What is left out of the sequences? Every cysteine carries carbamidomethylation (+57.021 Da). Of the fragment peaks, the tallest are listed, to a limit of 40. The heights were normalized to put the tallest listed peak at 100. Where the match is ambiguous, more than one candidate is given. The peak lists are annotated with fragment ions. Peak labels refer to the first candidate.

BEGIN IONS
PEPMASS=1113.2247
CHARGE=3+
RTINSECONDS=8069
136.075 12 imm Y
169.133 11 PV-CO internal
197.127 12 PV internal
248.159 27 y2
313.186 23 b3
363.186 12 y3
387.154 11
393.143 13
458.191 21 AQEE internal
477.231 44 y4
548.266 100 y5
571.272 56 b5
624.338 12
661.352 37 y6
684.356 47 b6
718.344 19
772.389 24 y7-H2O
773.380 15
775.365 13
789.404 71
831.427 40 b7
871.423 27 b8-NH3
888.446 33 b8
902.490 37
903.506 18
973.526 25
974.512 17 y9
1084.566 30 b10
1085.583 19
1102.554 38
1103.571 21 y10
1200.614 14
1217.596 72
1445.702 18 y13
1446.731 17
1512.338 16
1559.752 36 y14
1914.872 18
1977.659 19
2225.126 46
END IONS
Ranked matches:
  IAQEEIFGPVMSVITYNNLDEAIEIANDTK: 0.99
Monoisotopic mass: 3336.6435 Da | Share of listed intensity explained: 57% | Bonds covered: 15 of 29 | Neutral mass: 3336.652 Da | Order taken from the database: I1-Q3, P9-V10, M11-Y16, N18-D20, A22-E24, T29-K30

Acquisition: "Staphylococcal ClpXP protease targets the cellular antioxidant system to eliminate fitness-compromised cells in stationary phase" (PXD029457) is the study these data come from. Species sampled: Staphylococcus aureus. Peptides were produced with trypsin as the protease. Instrument: Orbitrap Fusion Lumos.